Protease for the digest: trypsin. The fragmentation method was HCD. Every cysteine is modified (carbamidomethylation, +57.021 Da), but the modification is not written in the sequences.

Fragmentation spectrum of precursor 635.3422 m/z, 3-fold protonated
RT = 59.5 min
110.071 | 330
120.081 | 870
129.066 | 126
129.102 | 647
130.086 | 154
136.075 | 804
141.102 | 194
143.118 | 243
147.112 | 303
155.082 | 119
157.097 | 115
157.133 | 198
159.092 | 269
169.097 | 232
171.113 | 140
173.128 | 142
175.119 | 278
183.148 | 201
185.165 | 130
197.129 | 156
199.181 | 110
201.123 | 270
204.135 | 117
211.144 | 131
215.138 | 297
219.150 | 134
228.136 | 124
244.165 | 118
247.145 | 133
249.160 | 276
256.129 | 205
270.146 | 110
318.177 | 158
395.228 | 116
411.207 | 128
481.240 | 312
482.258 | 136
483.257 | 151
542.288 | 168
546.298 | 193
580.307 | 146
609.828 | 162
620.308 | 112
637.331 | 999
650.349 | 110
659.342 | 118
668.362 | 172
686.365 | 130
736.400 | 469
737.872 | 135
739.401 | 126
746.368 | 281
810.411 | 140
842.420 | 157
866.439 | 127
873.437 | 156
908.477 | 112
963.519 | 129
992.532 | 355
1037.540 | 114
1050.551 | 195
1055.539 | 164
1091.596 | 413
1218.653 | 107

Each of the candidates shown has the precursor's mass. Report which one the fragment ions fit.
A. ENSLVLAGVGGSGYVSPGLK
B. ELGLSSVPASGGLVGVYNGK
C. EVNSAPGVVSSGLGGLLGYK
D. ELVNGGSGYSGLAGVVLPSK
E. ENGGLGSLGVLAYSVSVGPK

Choice B (ELGLSSVPASGGLVGVYNGK). Ion matches (b and y): 1 for A, 14 for B, 1 for C, 1 for D and 2 for E.

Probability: 99%
Peak assignments: 129.102 -> y1-18; 130.086 -> y1-17; 136.075 -> immonium Y; 147.112 -> y1; 204.135 -> y2; 215.138 -> a2; 228.136 -> internal GGL; 256.129 -> internal PAS; 318.177 -> y3; 395.228 -> b4-18; 481.240 -> y4; 482.258 -> y10^2; 483.257 -> internal PASGGL; 580.307 -> y5; 609.828 -> y13^2; 620.308 -> y6-17; 637.331 -> y6; 650.349 -> y14-18^2; 668.362 -> b7-18; 686.365 -> b7; 736.400 -> y7; 737.872 -> y16-17^2; 963.519 -> y10; 1037.540 -> b12-18; 1050.551 -> y11; 1055.539 -> b12; 1218.653 -> y13